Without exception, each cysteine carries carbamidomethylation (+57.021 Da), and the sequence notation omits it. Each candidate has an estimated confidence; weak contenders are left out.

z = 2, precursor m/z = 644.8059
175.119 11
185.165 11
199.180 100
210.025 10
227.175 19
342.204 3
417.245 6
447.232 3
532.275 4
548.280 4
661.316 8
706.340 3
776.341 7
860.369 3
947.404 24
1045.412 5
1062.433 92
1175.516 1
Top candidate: LIDGNDEDLER - 99%
Modifications: none; Molecular formula: C52H85N15O23; Monoisotopic mass: 1287.5943 Da; Error: +2.3 ppm; Taxon: Pseudomonas putida; Measured neutral mass: 1287.597 Da; Order not shown by the fragments: G4-N5, L9-E10
Assigned peaks: y1 at 175.119, a2 at 199.180, b2 at 227.175, b3 at 342.204, y3 at 417.245, y4 at 532.275, y5 at 661.316, y6 at 776.341, y8 at 947.404, y9-NH3 at 1045.412, y9 at 1062.433, y10 at 1175.516

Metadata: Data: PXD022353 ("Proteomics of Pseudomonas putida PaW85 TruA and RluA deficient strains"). Sample origin: Pseudomonas putida KT2440. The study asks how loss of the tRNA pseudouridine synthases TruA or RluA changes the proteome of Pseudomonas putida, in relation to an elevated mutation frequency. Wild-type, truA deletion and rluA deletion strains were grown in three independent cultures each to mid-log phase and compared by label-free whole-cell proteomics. Sample conditions: strain: PaW85 (KT2440 isogenic); material: whole cells; genotype: truA deletion; medium: M9 glucose + casamino acids; time: mid-log phase. Enzymatic digestion was performed using trypsin. Data acquired on LTQ Orbitrap XL.